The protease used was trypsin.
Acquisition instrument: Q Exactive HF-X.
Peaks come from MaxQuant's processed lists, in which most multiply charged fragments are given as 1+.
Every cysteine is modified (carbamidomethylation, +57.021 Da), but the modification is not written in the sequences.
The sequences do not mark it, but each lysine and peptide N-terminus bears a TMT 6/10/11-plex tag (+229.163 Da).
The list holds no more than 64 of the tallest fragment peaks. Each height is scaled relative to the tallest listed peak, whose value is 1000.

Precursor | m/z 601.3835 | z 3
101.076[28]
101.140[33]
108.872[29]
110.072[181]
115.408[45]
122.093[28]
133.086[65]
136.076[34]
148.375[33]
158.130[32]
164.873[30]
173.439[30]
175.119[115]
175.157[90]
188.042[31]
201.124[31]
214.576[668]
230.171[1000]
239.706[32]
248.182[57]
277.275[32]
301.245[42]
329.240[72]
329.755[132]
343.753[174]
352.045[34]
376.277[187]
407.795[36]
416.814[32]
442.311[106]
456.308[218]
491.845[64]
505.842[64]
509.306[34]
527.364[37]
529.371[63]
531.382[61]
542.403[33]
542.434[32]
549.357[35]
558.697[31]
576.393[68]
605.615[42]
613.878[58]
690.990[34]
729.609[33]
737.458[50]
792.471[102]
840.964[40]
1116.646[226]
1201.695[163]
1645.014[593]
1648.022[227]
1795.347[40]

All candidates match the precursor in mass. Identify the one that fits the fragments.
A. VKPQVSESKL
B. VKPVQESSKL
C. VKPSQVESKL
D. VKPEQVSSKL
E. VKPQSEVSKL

VKPQVSESKL (A). The b and y ion matches total 10 for A, 8 for B, 7 for C, 6 for D and 7 for E.

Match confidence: almost certain, 99%
Peak labels:
* 576.393 = y3+
* 792.471 = y5+
* 1116.646 = y8+
* 737.458 = y9++
* 329.240 = b1+
* 343.753 = b2++
* 456.308 = b4++
* 505.842 = b5++
* 549.357 = b6++
* 613.878 = b7++
* 301.245 = a1+
* 230.171 = tag ion